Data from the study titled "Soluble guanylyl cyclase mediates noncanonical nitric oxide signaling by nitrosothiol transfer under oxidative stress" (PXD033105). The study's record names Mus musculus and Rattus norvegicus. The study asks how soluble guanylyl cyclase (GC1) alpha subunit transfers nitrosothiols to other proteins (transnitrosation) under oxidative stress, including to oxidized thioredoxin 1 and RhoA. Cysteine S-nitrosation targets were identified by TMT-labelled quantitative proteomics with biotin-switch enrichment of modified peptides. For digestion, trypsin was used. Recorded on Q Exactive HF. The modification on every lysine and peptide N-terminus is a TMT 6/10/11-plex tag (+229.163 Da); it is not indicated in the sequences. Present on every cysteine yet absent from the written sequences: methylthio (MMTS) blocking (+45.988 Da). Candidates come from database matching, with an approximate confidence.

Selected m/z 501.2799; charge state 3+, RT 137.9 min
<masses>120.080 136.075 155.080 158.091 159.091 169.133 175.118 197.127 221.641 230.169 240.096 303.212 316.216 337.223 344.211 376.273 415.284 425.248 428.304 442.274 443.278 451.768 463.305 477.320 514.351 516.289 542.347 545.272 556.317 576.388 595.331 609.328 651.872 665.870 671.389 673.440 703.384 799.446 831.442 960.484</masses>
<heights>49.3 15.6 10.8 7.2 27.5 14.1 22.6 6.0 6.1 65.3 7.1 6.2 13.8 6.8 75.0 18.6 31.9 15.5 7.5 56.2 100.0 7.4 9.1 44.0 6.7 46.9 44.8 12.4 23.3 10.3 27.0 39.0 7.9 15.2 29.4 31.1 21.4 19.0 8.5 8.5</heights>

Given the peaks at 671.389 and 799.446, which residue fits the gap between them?
Gap: 128.057 | Match: glutamine (Q) | Residue mass: 128.059

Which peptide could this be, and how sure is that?
NVVEQFNPGLR [99%]

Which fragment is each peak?
- immonium F, 120.080
- internal PG, 155.080
- y1-NH3, 158.091
- y1, 175.118
- y4++, 221.641
- whole tag, 230.169
- a1, 316.216
- b1, 344.211
- a2, 415.284
- y4-NH3, 425.248
- y4, 442.274
- b2, 443.278
- a3, 514.351
- b3, 542.347
- y5, 556.317
- b4, 671.389
- y6, 703.384
- b5, 799.446
- y7, 831.442
- y8, 960.484